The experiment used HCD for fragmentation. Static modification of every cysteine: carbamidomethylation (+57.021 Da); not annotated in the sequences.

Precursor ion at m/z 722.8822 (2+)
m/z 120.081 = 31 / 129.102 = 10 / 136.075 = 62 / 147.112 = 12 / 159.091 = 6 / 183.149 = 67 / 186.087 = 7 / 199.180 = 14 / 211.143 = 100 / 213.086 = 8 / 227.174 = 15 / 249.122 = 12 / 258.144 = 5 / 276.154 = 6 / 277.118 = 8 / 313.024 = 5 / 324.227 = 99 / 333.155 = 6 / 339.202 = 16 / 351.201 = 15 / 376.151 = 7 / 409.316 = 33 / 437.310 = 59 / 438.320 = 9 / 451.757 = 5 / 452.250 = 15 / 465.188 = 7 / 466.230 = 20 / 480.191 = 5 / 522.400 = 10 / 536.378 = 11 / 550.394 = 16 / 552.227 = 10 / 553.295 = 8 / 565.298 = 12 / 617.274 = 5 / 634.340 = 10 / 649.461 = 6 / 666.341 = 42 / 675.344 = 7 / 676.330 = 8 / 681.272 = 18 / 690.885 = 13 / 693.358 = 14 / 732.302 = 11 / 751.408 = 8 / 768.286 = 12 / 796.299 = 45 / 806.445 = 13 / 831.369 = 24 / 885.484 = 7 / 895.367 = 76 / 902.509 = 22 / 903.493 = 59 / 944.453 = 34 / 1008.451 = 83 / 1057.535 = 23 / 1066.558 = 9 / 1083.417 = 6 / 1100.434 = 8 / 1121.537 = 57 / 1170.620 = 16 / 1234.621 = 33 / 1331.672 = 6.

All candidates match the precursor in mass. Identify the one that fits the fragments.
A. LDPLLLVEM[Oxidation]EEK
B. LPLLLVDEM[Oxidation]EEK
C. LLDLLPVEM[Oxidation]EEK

The answer is B, LPLLLVDEM[Oxidation]EEK.

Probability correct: 99%
Explained peaks:
y1-H2O 129.10
y1 147.11
a2 183.15
int(LL-CO) 199.18
b2 211.14
int(LL) 227.17
y2-H2O 258.14
y2 276.15
b3 324.23
a4 409.32
b4 437.31
a5 522.40
int(PLLLV) 536.38
b5 550.39
y4 552.23
y5-CH4SO 617.27
y11-CH4SO++ 634.34
b6 649.46
y11++ 666.34
y5 681.27
precursor-CH4SO++ 690.89
y6-CH4SO 732.30
y6 796.30
y7-CH4SO 831.37
y7 895.37
y8-CH4SO 944.45
y8 1008.45
y9-CH4SO 1057.54
y9 1121.54
y10-CH4SO 1170.62
y10 1234.62
y11 1331.67